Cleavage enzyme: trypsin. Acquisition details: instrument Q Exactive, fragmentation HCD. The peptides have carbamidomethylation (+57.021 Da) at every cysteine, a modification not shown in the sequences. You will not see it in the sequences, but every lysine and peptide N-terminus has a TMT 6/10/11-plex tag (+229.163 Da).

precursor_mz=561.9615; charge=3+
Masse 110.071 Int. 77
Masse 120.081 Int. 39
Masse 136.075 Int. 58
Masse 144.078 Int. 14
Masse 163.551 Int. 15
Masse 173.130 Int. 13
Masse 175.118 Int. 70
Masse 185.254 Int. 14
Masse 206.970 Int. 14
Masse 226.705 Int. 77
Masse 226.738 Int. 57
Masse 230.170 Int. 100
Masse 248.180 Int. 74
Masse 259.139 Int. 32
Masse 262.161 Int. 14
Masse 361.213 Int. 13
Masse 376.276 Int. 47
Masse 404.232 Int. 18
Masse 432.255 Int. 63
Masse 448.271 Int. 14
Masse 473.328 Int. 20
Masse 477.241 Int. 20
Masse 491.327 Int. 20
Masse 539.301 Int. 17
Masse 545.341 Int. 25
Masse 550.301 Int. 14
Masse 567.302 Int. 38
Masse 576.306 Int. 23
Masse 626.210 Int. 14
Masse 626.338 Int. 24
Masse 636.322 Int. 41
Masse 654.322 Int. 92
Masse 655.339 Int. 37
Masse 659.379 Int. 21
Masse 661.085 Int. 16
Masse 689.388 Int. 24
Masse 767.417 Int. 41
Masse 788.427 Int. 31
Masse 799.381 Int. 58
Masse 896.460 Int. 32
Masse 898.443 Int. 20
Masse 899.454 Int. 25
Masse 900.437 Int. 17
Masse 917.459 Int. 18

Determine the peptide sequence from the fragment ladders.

The neutral mass is 1682.863 Da for the 3+ precursor at m/z 561.9615.

y-ion series, C-terminus onward, starting at 19.018 (water plus a proton):
y1 175.118: +156.100 = R
y(n) 432.255: +257.137 = possibly R + T
y(n) 545.341: +113.086 = L/I
y(n) 659.379: +114.038 = N
y(n) 788.427: +129.048 = E
y(n) 917.459: +129.032 = E
From the end of the y ladder to the whole peptide (MH+): 766.41 = unidentified residues

b series | from N-terminus | start H+ (1.007):
b2 404.232: +403.225 = tentatively S + S, after taking off the terminal +229.16
b3 567.302: +163.070 = Y
b4 654.322: +87.020 = S
b5 767.417: +113.095 = L/I
b6 896.460: +129.043 = E

That gives <gap 403.225>YSLEENL<gap 257.137>R; these steps do not settle the rest. L stands for leucine or isoleucine, which have the same mass.

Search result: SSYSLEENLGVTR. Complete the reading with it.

Gap 403.225 -> (tmt)-SS (403.227)
Gap 257.137 -> GVT (257.138)
Total: 1682.868 Da calculated, 1682.863 Da from the precursor.

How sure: almost certain
Peak identities:
175.118 → y1+
432.255 → y4+
545.341 → y5+
659.379 → y6+
788.427 → y7+
917.459 → y8+
404.232 → b2+
567.302 → b3+
654.322 → b4+
767.417 → b5+
896.460 → b6+
259.139 → y2-NH3+
899.454 → y8-H2O+
900.437 → y8-NH3+
550.301 → y10-H2O++
636.322 → b4-H2O+
539.301 → a3+
626.338 → a4+
136.075 → Y immonium
230.170 → intact tag